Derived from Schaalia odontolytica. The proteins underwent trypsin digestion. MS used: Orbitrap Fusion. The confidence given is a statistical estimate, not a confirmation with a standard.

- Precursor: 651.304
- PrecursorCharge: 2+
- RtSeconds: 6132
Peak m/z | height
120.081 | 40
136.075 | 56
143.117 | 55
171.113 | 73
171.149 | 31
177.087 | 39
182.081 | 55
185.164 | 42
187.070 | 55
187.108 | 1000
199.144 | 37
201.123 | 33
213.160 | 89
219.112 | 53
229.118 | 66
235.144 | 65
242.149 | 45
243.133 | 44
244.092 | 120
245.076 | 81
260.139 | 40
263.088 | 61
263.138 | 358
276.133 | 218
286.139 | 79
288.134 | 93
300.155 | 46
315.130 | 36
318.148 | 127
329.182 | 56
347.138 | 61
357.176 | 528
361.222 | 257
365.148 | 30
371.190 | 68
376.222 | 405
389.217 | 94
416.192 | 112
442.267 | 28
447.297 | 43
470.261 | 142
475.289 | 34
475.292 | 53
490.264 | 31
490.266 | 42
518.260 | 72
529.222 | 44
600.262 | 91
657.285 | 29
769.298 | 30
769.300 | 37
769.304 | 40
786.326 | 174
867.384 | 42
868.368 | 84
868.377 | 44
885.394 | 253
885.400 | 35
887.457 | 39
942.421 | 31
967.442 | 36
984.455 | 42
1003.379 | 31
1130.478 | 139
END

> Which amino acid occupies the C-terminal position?
A = alanine.

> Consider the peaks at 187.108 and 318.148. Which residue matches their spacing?
The difference is 131.040, which corresponds to methionine (M), residue mass 131.040.

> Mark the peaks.
187.070 is b2 | 187.108 is y2 | 286.139 is b3 | 315.130 is internal NEA | 318.148 is y3 | 357.176 is internal AGEV | 529.222 is b5 | 600.262 is b6 | 657.285 is b7 | 769.300 is b8-NH3 | 786.326 is b8 | 867.384 is b9-H2O | 868.368 is b9-NH3 | 885.394 is b9 | 967.442 is b10-NH3 | 984.455 is b10

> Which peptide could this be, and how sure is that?
DAVNEAGEVVMPA (near certain)

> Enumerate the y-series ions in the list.
y2 and y3.